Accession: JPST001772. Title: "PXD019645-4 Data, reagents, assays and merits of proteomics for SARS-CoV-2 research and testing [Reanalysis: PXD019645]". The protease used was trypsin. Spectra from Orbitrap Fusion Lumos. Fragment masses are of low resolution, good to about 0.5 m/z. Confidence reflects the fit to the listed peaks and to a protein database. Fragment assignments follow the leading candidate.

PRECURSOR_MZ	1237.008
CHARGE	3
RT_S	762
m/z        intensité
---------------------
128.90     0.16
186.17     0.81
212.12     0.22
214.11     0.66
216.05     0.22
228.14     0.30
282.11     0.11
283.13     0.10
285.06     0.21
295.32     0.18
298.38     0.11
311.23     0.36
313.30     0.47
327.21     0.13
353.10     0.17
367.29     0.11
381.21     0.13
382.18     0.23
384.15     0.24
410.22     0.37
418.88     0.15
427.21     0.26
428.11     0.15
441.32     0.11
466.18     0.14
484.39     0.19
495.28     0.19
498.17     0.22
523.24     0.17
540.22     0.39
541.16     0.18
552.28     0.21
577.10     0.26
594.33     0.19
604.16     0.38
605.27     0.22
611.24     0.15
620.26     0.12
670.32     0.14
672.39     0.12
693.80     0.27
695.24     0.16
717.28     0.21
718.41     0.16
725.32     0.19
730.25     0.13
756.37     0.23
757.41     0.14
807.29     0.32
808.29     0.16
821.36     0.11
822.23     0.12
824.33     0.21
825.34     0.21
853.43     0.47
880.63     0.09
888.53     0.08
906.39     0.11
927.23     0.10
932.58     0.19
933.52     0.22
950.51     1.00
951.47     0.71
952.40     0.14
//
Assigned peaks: 484.39 y4+, 756.37 y7+, 853.43 y8+, 950.51 y9+, 214.11 b2+, 313.30 b3+, 427.21 b4+, 540.22 b5+, 410.22 b4-NH3+, 523.24 b5-NH3+, 186.17 a2+, 933.52 b18++ or y9-NH3+, 541.16 b5+ 13C, 757.41 y7+ 13C, 951.47 y9+ 13C
Possible peptides: {"NVVNLGNLVIESKPAPGYTPNVVVGQVPPGTNHISK": 0.90}
PTMs: none; Molecular formula: C166H270N46O50; Calculated monoisotopic mass: 3707.9999 Da; Intensity explained: 42%; Precursor neutral mass: 3708.002 Da; Residues the ladder does not order: N1-V2, G6-V27, G30-N32, H33-K36